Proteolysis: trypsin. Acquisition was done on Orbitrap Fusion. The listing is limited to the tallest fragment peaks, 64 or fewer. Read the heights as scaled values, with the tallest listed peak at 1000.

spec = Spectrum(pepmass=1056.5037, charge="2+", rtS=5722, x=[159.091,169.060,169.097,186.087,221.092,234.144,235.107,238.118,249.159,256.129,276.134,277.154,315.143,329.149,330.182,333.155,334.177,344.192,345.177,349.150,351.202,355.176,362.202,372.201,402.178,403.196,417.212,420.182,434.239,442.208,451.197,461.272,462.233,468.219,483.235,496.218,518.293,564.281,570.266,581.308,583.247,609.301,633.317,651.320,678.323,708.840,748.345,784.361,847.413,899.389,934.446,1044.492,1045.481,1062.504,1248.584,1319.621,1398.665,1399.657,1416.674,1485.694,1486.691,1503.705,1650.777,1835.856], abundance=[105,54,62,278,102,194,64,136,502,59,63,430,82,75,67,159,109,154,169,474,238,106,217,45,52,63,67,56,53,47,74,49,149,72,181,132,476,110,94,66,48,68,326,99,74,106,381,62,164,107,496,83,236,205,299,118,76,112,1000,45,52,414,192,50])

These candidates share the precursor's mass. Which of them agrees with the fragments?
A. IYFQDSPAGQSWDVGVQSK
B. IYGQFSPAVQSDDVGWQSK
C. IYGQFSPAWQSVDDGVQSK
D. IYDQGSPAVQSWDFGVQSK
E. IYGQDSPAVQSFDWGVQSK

Choose C, IYGQFSPAWQSVDDGVQSK. b and y ions with a match: 6 for A, 13 for B, 20 for C, 6 for D and 9 for E.

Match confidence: 0.99
Peak labels: 1416.674 [y13]; 249.159 [a2]; 934.446 [y9]; 518.293 [y5]; 349.150 [int YGQ]; 277.154 [b2]; 1503.705 [y14]; 748.345 [y7]; 633.317 [y6]; 1248.584 [y11]; 186.087 [int GQ]; 1045.481 [y10-NH3]; 362.202 [y3]; 1062.504 [y10]; 234.144 [y2]; 1650.777 [y15]; 483.235 [int PAWQ]; 345.177 [y3-NH3]; 847.413 [y8]; 333.155 [int GQF]; 344.192 [y3-H2O]; 462.233 [b4]; 238.118 [int SPA-H2O]; 496.218 [int YGQF]; 1319.621 [y12]; 1399.657 [y13-NH3]; 334.177 [b3]; 355.176 [int PAW]; 708.840 [y13++]; 159.091 [imm W]; 221.092 [int YG]; 570.266 [int PAWQS]; 1044.492 [y10-H2O]; 315.143 [int WQ]; 1398.665 [y13-H2O]; 678.323 [b6-H2O]; 609.301 [b5]; 581.308 [a5]; 235.107 [int FS]; 403.196 [int FSPA]; 276.134 [int QF]; 169.097 [int PA]; 256.129 [int SPA]; 434.239 [a4]; 402.178 [int WQS]; 1486.691 [y14-NH3]; 1835.856 [y17]; 461.272 [y4]; 442.208 [int SPAW]; 1485.694 [y14-H2O]